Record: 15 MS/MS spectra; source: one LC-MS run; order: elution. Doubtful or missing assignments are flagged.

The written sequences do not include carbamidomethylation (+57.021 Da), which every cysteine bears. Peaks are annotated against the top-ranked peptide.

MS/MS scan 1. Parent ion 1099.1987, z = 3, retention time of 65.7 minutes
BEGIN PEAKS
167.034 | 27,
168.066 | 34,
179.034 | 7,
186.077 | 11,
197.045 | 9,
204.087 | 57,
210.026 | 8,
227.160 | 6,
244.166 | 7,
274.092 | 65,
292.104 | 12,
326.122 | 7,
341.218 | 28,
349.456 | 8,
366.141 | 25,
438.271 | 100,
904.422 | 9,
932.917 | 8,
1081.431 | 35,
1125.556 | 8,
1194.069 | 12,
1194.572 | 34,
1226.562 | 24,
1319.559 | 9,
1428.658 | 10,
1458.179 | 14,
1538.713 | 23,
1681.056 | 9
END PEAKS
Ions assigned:
- 244.166: y2
- 341.218: y3
- 438.271: y4
- 1319.559: b11
- 1428.658: b25++
Proposed sequence: KTVTCNDGEWQTPLPACKPQGVICDPPPK as its M+2 isotope (60%); or something else (40%)
Precursor neutral mass: 3294.574 Da (M+2 peak)

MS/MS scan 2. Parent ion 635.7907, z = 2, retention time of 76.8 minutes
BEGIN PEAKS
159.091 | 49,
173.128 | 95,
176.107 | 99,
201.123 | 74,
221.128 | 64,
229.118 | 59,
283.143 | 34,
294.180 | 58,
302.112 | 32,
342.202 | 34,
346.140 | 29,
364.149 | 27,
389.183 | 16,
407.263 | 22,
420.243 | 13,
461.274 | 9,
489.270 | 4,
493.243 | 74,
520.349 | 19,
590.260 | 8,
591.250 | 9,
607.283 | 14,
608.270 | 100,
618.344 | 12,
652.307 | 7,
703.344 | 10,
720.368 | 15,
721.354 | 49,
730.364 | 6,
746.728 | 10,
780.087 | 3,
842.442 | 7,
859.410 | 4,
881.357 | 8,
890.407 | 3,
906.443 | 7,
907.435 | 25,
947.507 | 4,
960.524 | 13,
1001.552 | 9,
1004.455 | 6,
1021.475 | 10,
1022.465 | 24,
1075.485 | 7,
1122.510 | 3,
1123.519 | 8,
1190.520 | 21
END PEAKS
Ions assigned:
- 493.243: y4
- 608.270: y5
- 721.354: y6
- 907.435: y7
- 1022.465: y8
- 1123.519: y9
- 364.149: b3
- 389.183: y3-NH3
- 590.260: y5-H2O
- 591.250: y5-NH3
- 703.344: y6-H2O
- 890.407: y7-NH3
- 1004.455: y8-H2O
- 346.140: b3-H2O
- 221.128: a2
- 201.123: int IN[+0.9840]-CO
- 229.118: int IN[+0.9840]
- 302.112: int DW
- 159.091: imm(W)
Proposed sequence: FTDWIN[+0.9840]SQMK (99%)
Backbone bonds with an ion: 6 of 9; Taxon: Salmo salar; Precursor neutral mass: 1269.567 Da; Residues the ladder does not order: S7-K10

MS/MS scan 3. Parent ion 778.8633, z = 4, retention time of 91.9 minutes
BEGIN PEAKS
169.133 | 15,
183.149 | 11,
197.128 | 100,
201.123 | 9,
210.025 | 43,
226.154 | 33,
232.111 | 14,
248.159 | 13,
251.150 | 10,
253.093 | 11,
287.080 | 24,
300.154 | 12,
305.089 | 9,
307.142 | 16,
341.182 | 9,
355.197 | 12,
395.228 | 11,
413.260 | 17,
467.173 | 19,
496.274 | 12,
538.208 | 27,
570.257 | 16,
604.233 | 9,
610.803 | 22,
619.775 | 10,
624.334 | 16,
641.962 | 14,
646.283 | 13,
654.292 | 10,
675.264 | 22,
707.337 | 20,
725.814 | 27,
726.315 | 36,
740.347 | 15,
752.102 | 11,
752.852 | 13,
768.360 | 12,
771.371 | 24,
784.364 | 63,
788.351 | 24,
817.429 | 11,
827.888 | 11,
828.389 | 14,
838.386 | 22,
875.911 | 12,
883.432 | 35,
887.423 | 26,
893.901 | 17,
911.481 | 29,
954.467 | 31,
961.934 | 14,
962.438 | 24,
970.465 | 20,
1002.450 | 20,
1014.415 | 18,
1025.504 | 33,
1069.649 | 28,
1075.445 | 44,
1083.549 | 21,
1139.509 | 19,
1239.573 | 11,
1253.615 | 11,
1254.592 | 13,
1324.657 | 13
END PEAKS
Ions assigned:
- 970.465: y10
- 201.123: b2
- 1139.509: b10
- 570.257: b10++
- 768.360: y8-NH3
- 827.888: y17-NH3++
- 961.934: b17-H2O++
- 962.438: b17-NH3++
- 828.389: y17-NH3++ isotope
Proposed sequence: LSETGDRN[+0.9840]HQTTVESRQGSGGQPGPTGSNR as its M+1 isotope (30%); or LSETGDRNHQ[+0.9840]TTVESRQGSGGQPGPTGSNR as its M+1 isotope (5%); or something else (65%)
Precursor neutral mass: 3111.424 Da (M+1 peak)

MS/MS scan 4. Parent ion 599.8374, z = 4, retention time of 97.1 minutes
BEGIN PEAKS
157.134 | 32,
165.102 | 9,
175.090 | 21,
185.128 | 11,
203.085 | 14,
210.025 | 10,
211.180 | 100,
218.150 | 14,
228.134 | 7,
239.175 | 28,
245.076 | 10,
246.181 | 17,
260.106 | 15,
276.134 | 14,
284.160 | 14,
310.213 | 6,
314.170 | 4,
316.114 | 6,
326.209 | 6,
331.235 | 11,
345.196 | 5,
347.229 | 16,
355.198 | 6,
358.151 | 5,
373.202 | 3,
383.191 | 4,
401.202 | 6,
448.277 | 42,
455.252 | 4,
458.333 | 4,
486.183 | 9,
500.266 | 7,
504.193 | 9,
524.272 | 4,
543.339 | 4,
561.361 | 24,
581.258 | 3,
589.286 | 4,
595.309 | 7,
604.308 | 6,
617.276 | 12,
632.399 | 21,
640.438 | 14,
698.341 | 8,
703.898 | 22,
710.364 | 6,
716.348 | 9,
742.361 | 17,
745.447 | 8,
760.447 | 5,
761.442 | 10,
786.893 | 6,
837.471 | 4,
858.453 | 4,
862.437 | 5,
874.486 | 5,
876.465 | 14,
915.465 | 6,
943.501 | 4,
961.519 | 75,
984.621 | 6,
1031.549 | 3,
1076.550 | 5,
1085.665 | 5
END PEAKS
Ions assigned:
- 218.150: y2
- 331.235: y3
- 640.438: y6
- 984.621: y9
- 1085.665: y10
- 543.339: y10++
- 703.898: y13++
- 760.447: y14++
- 185.128: b2
- 604.308: b6
- 837.471: y16-H2O++
- 858.453: b9-NH3
- 157.134: a2
Proposed sequence: AIFQSGVATLGTYTSKEPLVIAK as its M+2 isotope (90%)
Backbone bonds with an ion: 9 of 22; Precursor neutral mass: 2395.320 Da (M+2 peak); Residues the ladder does not order: A1-I2, F3-G6, V7-T9, G11-Y13, S15-E17, P18-V20, A22-K23

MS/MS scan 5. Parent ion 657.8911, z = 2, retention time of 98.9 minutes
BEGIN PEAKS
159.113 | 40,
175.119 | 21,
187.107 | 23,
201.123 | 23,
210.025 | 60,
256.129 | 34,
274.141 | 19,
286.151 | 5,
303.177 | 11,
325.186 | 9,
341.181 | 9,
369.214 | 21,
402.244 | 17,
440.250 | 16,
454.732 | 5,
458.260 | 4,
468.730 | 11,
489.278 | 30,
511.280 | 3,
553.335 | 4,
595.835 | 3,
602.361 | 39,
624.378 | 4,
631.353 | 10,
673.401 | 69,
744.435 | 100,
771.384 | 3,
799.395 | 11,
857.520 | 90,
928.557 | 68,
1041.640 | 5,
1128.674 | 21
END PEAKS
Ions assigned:
- 175.119: y1
- 303.177: y3
- 402.244: y4
- 489.278: y5
- 602.361: y6
- 673.401: y7
- 744.435: y8
- 857.520: y9
- 928.557: y10
- 1041.640: y11
- 1128.674: y12
- 187.107: b2
- 274.141: b3
- 458.260: b5
- 286.151: y3-NH3
- 256.129: b3-H2O
- 369.214: b4-H2O
- 440.250: b5-H2O
- 553.335: b6-H2O
- 159.113: a2
- 201.123: int SL
Proposed sequence: SVSLALAALSVGAR (99%)
Backbone bonds with an ion: 11 of 13; Taxon: Salmo salar; Precursor neutral mass: 1313.768 Da; Termini: one end was not made by the enzyme; Residues the ladder does not order: S1-V2, G12-A13

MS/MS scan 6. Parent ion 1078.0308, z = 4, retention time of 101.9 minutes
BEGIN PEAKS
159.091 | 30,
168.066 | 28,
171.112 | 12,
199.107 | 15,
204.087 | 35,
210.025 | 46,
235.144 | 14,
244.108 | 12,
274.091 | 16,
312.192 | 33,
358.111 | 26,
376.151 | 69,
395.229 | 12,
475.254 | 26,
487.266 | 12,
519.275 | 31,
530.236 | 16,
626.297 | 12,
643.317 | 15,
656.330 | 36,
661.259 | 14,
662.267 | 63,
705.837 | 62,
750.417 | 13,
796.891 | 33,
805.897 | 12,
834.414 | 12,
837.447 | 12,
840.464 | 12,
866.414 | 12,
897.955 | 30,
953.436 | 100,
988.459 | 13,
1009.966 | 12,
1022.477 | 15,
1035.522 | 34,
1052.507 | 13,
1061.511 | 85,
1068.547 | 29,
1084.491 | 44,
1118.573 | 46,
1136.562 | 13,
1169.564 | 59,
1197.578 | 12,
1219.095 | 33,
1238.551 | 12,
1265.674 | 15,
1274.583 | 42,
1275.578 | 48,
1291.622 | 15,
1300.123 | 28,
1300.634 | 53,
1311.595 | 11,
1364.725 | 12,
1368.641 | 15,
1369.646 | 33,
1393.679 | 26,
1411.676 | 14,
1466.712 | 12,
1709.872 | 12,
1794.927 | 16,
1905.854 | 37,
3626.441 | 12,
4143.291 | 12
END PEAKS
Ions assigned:
- 519.275: y4
- 656.330: y5
- 840.464: y7
- 1794.927: y16
- 897.955: y16++
- 1061.511: y19++
- 1169.564: y21++
- 1219.095: y22++
- 1300.634: y23++
- 1393.679: y25++
- 199.107: b2
- 312.192: b3
- 475.254: b4
- 750.417: b6
- 1035.522: b9
- 705.837: b12++
- 805.897: b14++
- 1709.872: b15
- 1052.507: y19-H2O++
- 1291.622: y23-H2O++
- 796.891: b14-H2O++
- 171.112: a2
- 376.151: int PYD
- 661.259: int PGMPYD
Proposed sequence: TPLYFKPGMPYDISVYVTN[+0.9840]PDDSPAKDIDVEALHKDEK (85%); or something else (15%)
Backbone bonds with an ion: 16 of 37; Taxon: Salmo salar; Precursor neutral mass: 4308.094 Da; Residues the ladder does not order: T1-P2, F5-K6, P7-M9, P10-D12, T18-N19, P20-D22, S23-E31, A32-L33, K35-K38

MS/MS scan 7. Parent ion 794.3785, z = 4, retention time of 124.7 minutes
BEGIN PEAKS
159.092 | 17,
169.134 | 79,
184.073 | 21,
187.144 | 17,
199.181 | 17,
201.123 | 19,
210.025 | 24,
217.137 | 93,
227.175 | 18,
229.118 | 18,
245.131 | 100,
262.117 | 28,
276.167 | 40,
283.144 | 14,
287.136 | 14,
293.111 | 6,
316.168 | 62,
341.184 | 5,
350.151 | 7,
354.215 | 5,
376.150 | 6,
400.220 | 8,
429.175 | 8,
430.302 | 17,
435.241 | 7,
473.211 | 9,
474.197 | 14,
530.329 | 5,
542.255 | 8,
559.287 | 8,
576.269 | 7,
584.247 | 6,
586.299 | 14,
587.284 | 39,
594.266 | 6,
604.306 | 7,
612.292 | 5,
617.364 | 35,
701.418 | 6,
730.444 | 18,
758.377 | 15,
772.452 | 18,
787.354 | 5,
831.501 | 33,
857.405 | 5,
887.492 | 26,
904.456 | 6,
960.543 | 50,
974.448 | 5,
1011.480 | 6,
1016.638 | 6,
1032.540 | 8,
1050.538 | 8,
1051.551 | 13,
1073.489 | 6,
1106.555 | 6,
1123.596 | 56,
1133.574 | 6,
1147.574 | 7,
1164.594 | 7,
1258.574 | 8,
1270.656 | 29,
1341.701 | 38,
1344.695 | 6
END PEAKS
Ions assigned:
- 430.302: y4
- 772.452: y7
- 887.492: y8
- 1050.538: y9
- 1164.594: y10
- 857.405: y22+++
- 604.306: b5
- 435.241: y8-H2O++
- 1032.540: y9-H2O
- 473.211: b4-H2O
- 474.197: b4-NH3
- 586.299: b5-H2O
- 587.284: b5-NH3
- 1147.574: b10-H2O
Proposed sequence: QTFNIVEVFSHPDFCTSNYDNDIALVK as its M+1 isotope (60%); or something else (40%)
Precursor neutral mass: 3173.485 Da (M+1 peak)

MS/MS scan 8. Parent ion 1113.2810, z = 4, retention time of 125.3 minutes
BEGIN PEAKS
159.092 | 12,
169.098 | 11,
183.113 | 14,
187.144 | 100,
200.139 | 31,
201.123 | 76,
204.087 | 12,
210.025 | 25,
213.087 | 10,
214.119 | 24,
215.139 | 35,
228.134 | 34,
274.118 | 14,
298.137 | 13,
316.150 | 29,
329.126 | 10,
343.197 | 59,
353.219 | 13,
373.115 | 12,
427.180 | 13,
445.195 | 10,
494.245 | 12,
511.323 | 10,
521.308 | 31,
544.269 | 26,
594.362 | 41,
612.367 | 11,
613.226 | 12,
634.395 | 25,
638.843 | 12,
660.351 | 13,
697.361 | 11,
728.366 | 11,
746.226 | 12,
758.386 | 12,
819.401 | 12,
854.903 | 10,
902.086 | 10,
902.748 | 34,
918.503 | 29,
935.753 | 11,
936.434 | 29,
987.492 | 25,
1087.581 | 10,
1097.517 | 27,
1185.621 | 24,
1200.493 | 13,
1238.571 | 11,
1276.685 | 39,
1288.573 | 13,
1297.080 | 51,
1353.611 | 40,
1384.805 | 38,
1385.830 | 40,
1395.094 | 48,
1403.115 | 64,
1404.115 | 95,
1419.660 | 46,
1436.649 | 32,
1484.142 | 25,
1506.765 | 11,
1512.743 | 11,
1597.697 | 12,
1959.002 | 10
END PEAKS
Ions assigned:
- 521.308: y4
- 634.395: y5
- 918.503: y7
- 1276.685: y10
- 638.843: y10++
- 854.903: y14++
- 1297.080: y22++
- 1403.115: y24++
- 935.753: y24+++
- 215.139: b2
- 343.197: b3
- 612.367: b6
- 1288.573: y22-NH3++
- 594.362: b6-H2O
- 187.144: a2
- 373.115: int CPD
- 159.092: imm(W)
Proposed sequence: TIQVGLISWGTVNLCPDGNNDVQQESDDDSRDFHINLFK as its M+3 isotope (85%); or something else (15%)
Backbone bonds with an ion: 10 of 38; Taxon: Salmo salar; Precursor neutral mass: 4449.095 Da (M+3 peak); Residues the ladder does not order: T1-I2, V4-L6, I7-C15, P16-D17, G18-E25, S26-D29, S30-D32, F33-H34, N36-K39

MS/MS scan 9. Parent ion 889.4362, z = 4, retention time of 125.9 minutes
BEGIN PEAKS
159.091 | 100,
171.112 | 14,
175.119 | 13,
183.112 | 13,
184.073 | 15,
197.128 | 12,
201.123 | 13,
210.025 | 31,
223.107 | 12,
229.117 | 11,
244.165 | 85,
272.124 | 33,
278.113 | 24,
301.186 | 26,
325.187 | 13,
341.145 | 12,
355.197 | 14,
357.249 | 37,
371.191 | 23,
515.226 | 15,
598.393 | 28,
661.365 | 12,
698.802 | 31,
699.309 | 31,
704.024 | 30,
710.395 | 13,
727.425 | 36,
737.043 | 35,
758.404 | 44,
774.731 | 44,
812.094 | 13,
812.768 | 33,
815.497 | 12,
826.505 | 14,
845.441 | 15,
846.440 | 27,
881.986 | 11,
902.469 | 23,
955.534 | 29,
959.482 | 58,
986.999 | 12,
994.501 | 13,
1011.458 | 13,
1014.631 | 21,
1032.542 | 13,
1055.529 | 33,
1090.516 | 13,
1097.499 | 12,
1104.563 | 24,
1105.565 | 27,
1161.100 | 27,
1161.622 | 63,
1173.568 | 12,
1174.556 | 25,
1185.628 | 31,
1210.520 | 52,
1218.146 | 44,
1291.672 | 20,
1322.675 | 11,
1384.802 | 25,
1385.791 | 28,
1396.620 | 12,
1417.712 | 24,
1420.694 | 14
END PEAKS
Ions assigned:
- 244.165: y2
- 357.249: y3
- 598.393: y5
- 727.425: y6
- 826.505: y7
- 955.534: y8
- 1185.628: y10
- 1417.712: y12
- 1210.520: b11
- 1396.620: b12
- 698.802: b12++
- 710.395: y6-NH3
- 341.145: b4-H2O
- 355.197: int PTGV
- 371.191: int ELQ
- 159.091: imm(W)
- 699.309: b12++ isotope
Proposed sequence: AEGTEKTDTYNWLLCPTGVTMTEEVELQLPK as its M+1 isotope (90%)
Backbone bonds with an ion: 10 of 30; Taxon: Salmo salar; Precursor neutral mass: 3553.716 Da (M+1 peak); Residues the ladder does not order: A1-N11, L13-V19, T20-M21, T22-E23, L27-Q28, P30-K31

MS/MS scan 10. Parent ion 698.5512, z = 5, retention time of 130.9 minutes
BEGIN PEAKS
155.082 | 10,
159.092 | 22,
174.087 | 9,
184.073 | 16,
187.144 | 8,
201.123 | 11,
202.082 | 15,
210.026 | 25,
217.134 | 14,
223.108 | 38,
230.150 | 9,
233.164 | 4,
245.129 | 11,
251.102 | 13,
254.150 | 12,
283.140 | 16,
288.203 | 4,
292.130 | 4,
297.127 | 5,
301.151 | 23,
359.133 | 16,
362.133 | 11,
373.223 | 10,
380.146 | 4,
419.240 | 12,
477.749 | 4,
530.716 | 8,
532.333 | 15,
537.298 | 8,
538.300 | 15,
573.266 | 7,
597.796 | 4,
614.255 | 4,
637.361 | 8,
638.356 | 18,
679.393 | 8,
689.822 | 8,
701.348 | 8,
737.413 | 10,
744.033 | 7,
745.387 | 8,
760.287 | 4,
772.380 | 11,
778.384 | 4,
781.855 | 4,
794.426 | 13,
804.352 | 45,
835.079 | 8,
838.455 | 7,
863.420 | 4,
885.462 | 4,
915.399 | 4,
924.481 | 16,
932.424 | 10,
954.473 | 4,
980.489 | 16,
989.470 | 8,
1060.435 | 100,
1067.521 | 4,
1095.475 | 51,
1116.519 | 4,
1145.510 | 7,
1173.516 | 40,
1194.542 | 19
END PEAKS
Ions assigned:
- 537.298: y4
- 638.356: y5
- 737.413: y6
- 838.455: y7
- 245.129: b2
- 745.387: y13-H2O++
- 217.134: a2
- 159.092: imm(W)
- 538.300: y4 isotope
Proposed sequence: FPGVYTQVAHYFDWIRTHTGWSTVTKYNL as its M+1 isotope (60%); or something else (40%)
Precursor neutral mass: 3487.720 Da (M+1 peak)

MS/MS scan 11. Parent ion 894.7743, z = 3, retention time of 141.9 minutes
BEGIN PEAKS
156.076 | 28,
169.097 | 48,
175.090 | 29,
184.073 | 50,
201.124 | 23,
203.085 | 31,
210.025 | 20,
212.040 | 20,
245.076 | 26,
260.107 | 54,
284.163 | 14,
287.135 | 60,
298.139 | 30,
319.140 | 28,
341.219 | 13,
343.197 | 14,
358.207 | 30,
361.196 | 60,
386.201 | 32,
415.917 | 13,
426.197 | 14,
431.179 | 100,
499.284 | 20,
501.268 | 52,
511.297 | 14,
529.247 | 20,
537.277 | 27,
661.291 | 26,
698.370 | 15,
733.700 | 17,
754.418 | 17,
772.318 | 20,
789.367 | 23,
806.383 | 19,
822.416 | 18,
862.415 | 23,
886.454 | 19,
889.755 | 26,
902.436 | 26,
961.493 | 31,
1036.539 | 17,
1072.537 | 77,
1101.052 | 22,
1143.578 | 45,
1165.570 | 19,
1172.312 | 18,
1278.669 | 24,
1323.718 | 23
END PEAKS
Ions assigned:
- 156.076: y1
- 319.140: y2
- 661.291: y5
- 902.436: y7
- 1072.537: y9
- 1143.578: y10
- 287.135: b3
- 386.201: b4
- 499.284: b5
- 529.247: y4-NH3
- 772.318: y6-NH3
- 358.207: a4
- 343.197: int TVAA
Proposed sequence: ATNVLSDTTVAAMTYAGILQDQVYH (90%)
Backbone bonds with an ion: 9 of 24; Taxon: Salmo salar; Precursor neutral mass: 2681.301 Da; Termini: one end was not made by the enzyme; Residues the ladder does not order: A1-N3, S6-Y15, G17-I18, L19-Q20, D21-V23

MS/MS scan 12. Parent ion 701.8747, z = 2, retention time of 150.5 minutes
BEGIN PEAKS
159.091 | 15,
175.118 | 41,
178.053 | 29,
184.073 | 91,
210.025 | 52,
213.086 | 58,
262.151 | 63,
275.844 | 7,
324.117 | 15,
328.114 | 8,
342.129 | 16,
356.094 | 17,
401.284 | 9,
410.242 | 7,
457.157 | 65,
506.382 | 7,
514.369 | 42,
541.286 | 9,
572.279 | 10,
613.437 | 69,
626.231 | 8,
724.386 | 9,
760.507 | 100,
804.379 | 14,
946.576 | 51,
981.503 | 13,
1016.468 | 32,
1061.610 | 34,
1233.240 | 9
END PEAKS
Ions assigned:
- 175.118: y1
- 401.284: y3
- 514.369: y4
- 613.437: y5
- 760.507: y6
- 946.576: y7
- 1061.610: y8
- 213.086: b2
- 342.129: b3
- 457.157: b4
- 324.117: b3-H2O
- 159.091: imm(W)
Proposed sequence: [+26.0157]-EGEDWFVLILR (90%)
Backbone bonds with an ion: 8 of 10; Taxon: Salmo salar; Precursor neutral mass: 1401.735 Da; Residues the ladder does not order: E1-G2

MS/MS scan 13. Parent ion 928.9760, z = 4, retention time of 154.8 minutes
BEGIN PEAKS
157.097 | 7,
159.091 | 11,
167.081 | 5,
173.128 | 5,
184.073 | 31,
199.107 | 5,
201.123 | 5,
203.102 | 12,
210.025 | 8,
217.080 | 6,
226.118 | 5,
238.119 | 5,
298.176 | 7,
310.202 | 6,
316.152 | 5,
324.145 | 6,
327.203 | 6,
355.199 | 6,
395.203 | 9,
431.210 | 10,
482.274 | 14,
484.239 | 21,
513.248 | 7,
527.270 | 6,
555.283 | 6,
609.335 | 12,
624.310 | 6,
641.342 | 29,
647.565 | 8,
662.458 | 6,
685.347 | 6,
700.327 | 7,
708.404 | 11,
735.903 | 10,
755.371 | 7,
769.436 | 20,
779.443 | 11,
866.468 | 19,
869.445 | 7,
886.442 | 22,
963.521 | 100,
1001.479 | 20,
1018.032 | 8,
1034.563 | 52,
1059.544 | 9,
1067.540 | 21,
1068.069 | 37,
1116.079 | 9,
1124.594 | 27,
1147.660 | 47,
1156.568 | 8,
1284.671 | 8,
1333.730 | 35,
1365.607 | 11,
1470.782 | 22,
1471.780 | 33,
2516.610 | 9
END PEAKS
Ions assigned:
- 395.203: y3
- 609.335: y5
- 708.404: y6
- 779.443: y7
- 866.468: y8
- 963.521: y9
- 482.274: y9++
- 1034.563: y10
- 1147.660: y11
- 1333.730: y12
- 1470.782: y13
- 735.903: y13++
- 1067.540: y19++
- 203.102: b2
- 431.210: b4
- 886.442: b9
- 1001.479: b10
- 298.176: b3-H2O
- 755.371: b8-H2O
- 199.107: int PT
- 217.080: int SE
- 316.152: int LDS
- 324.145: int HW
- 355.199: int PSAV
- 484.239: int PTGLD
- 159.091: imm(W)
- 1471.780: y13 isotope
Proposed sequence: TTLDSPTGLDFSEVLTNSFTIHWLAPSAVITGYR as its M+3 isotope (75%); or TTLDSPTGLDFSEVLTN[+0.9840]SFTIHWLAPSAVITGYR as its M+2 isotope (15%)
The 1 Da shift has two readings: isotope or deamidation.
Taxon: Salmo salar; Precursor neutral mass: 3711.875 Da (M+3 peak)

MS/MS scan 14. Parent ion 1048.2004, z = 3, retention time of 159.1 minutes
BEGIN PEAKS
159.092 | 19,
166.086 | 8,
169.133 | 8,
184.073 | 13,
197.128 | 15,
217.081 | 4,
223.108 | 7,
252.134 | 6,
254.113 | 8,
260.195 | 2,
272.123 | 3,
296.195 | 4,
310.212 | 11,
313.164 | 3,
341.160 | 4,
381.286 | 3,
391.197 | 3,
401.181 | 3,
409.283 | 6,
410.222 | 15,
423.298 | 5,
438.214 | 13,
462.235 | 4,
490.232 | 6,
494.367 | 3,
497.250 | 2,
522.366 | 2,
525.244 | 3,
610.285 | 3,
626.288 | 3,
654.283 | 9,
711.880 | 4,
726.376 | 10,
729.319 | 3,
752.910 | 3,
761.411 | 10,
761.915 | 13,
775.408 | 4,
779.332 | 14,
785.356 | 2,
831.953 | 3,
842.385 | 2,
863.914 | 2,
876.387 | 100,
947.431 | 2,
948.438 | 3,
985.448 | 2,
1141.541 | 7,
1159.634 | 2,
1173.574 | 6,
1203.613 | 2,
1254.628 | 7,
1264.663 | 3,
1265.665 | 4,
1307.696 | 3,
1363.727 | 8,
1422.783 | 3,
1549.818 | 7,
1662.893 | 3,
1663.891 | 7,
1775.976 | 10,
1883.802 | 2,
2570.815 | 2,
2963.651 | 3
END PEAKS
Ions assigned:
- 1549.818: y13
- 775.408: y13++
- 1662.893: y14
- 831.953: y14++
- 985.448: b10
- 159.092: imm(W)
- 1663.891: y14 isotope
Proposed sequence: MVDSFGPPGPPGIPEIDNVSRNAVTIFWK as its M+2 isotope (60%); or something else (40%)
Precursor neutral mass: 3141.579 Da (M+2 peak)

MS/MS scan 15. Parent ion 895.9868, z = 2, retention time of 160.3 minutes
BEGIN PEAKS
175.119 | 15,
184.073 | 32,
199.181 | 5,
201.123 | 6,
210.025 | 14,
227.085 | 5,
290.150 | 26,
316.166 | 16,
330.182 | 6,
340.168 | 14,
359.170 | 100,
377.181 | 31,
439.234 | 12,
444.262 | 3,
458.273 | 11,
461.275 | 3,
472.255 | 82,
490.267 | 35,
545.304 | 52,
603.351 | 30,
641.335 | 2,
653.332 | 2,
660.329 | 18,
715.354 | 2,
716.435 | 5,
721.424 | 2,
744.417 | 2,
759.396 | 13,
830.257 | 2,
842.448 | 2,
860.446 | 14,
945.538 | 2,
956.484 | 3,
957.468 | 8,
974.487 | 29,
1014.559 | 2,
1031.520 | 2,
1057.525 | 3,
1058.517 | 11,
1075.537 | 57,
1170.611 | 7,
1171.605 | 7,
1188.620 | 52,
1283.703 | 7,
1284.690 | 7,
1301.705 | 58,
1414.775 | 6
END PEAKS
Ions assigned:
- 175.119: y1
- 458.273: y4
- 545.304: y5
- 660.329: y6
- 759.396: y7
- 860.446: y8
- 974.487: y9
- 1075.537: y10
- 1188.620: y11
- 1301.705: y12
- 1414.775: y13
- 290.150: b2
- 377.181: b3
- 490.267: b4
- 603.351: b5
- 716.435: b6
- 956.484: y9-H2O
- 957.468: y9-NH3
- 1057.525: y10-H2O
- 1058.517: y10-NH3
- 1170.611: y11-H2O
- 1171.605: y11-NH3
- 1283.703: y12-H2O
- 1284.690: y12-NH3
- 359.170: b3-H2O
- 472.255: b4-H2O
- 1014.559: b9-H2O
- 201.123: int SI
- 461.275: int FSII
Proposed sequence: [+43.0058]-VFSIIITNTVDSVPSR (85%); or something else (15%)
Backbone bonds with an ion: 12 of 15; Precursor neutral mass: 1789.959 Da; Residues the ladder does not order: V1-F2, V13-S15

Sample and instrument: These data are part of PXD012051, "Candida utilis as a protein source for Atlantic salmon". The material is from Salmo salar. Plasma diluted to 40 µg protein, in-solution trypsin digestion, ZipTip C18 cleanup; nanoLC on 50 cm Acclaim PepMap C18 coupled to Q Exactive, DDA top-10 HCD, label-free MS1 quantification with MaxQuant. Recorded for this sample: material: blood plasma. Cleaved with trypsin. Instrument = Q Exactive.